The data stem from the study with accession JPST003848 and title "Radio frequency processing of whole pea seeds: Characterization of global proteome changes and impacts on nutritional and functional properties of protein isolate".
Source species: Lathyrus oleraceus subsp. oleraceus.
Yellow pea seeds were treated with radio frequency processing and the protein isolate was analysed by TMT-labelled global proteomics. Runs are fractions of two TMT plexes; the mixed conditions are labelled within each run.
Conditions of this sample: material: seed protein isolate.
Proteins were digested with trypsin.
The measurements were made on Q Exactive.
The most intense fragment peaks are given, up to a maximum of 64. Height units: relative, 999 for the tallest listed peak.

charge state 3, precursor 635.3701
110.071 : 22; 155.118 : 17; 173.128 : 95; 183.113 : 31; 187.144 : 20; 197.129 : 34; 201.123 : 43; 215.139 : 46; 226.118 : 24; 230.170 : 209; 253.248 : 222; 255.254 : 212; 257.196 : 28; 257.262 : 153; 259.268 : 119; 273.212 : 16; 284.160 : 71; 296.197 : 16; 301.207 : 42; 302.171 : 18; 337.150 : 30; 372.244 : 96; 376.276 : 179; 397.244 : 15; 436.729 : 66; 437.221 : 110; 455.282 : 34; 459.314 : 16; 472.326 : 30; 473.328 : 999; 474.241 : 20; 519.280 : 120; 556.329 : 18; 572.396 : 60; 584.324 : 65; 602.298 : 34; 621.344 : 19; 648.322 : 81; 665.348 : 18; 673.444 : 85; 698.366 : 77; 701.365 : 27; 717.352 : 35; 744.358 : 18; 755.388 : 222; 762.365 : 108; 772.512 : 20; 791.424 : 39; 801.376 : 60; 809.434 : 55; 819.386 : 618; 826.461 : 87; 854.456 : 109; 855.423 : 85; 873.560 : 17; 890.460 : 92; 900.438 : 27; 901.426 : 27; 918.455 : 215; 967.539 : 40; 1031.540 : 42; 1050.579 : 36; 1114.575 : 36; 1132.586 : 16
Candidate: [TMT6plex]-AAM[Oxidation]ENGVLTVTVPK[TMT6plex]
Probability correct: 95%
Modified residues: a TMT 6/10/11-plex tag on the N-terminus, oxidation on M3 and a TMT 6/10/11-plex tag on K14
Bonds covered: 13 of 13
Order taken from the database: none
Fragment assignments:
110.071 : 22 ?; 155.118 : 17 ?; 173.128 : 95 int TV-CO; 183.113 : 31 int TV-H2O; 187.144 : 20 int LT-CO; 197.129 : 34 int VP; 201.123 : 43 int TV; 215.139 : 46 int LT; 226.118 : 24 ?; 230.170 : 209 whole tag; 253.248 : 222 ?; 255.254 : 212 ?; 257.196 : 28 ?; 257.262 : 153 ?; 259.268 : 119 ?; 273.212 : 16 a_1; 284.160 : 71 int TVT-H2O; 296.197 : 16 ?; 301.207 : 42 b_1; 302.171 : 18 int TVT; 337.150 : 30 ?; 372.244 : 96 b_2; 376.276 : 179 y_1; 397.244 : 15 int VTVP; 436.729 : 66 ?; 437.221 : 110 ?; 455.282 : 34 b_3-CH4SO; 459.314 : 16 ?; 472.326 : 30 ?; 473.328 : 999 y_2; 474.241 : 20 ?; 519.280 : 120 b_3; 556.329 : 18 ?; 572.396 : 60 y_3; 584.324 : 65 b_4-CH4SO; 602.298 : 34 ?; 621.344 : 19 ?; 648.322 : 81 b_4; 665.348 : 18 ?; 673.444 : 85 y_4; 698.366 : 77 b_5-CH4SO; 701.365 : 27 ?; 717.352 : 35 ?; 744.358 : 18 b_5-H2O; 755.388 : 222 b_6-CH4SO; 762.365 : 108 b_5; 772.512 : 20 y_5; 791.424 : 39 ?; 801.376 : 60 b_6-H2O; 809.434 : 55 ?; 819.386 : 618 b_6; 826.461 : 87 ?; 854.456 : 109 b_7-CH4SO; 855.423 : 85 ?; 873.560 : 17 y_6; 890.460 : 92 a_7; 900.438 : 27 b_7-H2O; 901.426 : 27 b_7-NH3; 918.455 : 215 b_7; 967.539 : 40 b_8-CH4SO; 1031.540 : 42 b_8; 1050.579 : 36 ?; 1114.575 : 36 b_9-H2O; 1132.586 : 16 b_9